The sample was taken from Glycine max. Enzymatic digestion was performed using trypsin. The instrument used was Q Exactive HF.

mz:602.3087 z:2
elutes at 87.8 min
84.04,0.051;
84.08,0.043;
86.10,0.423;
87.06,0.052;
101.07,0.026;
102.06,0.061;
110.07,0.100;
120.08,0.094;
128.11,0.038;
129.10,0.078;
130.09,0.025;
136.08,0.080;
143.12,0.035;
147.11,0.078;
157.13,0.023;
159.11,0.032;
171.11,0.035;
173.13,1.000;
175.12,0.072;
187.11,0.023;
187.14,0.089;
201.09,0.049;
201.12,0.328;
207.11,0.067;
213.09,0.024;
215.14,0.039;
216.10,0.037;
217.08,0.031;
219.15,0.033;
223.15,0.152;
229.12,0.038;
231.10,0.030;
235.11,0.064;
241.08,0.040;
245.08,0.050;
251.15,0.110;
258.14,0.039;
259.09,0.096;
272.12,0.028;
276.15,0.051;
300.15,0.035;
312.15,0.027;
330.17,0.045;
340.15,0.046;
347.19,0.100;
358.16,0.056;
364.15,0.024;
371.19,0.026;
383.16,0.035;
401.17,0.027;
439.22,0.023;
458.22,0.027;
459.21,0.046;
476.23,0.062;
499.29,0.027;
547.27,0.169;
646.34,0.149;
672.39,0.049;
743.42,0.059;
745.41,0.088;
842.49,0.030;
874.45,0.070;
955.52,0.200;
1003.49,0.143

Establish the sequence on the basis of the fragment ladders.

The precursor m/z of 602.3087 at charge 2+ translates to a neutral mass of 1202.603 Da.

y ions, from the C-terminus, starting at water plus a proton (19.018):
y1 147.11: +128.09 = K
y2 276.15: +129.04 = E
y3 347.19: +71.04 = A
y4 476.23: +129.04 = E
y5 547.27: +71.04 = A
y6 646.34: +99.07 = V
y7 745.41: +99.07 = V
y8 874.45: +129.04 = E
y9 1003.49: +129.04 = E
Delta (MH+ - last y): 200.12 = a gap (could be L/I + S, or T + V, in either order)

b series, read from the N-terminus, beginning at a proton (1.007):
b2 201.12: +200.11 = a gap (could be L/I + S, or T + V, in either order)
b3 330.17: +129.05 = E
b4 459.21: +129.04 = E

Result: <gap 200.11>EEVVAEAEK, incomplete where a mass is shown.

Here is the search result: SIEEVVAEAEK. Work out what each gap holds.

Gap 200.11 -> SI (200.116)
Its calculated mass is 1202.603 Da, and the precursor gives 1202.603.

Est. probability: 0.99
Peaks accounted for:
| m/z | ion |
|---|---|
| 147.11 | y1 |
| 276.15 | y2 |
| 347.19 | y3 |
| 476.23 | y4 |
| 547.27 | y5 |
| 646.34 | y6 |
| 745.41 | y7 |
| 874.45 | y8 |
| 1003.49 | y9 |
| 201.12 | b2 |
| 330.17 | b3 |
| 459.21 | b4 |
| 129.10 | y1-H2O |
| 130.09 | y1-NH3 |
| 258.14 | y2-H2O |
| 458.22 | y4-H2O |
| 312.15 | b3-H2O |
| 173.13 | a2 |
| 143.12 | int VA-CO |
| 171.11 | int VA |
| 201.09 | int AE |
| 229.12 | int EV |
| 231.10 | int EE-CO |
| 241.08 | int EE-H2O |
| 259.09 | int EE |
| 272.12 | int AEA |
| 300.15 | int VAE |
| 340.15 | int EEV-H2O |
| 358.16 | int EEV |
| 371.19 | int VAEA |
| 401.17 | int AEAE |
| 84.04 | imm E-H2O |
| 84.08 | imm K-NH3 |
| 86.10 | imm L/I |
| 102.06 | imm E |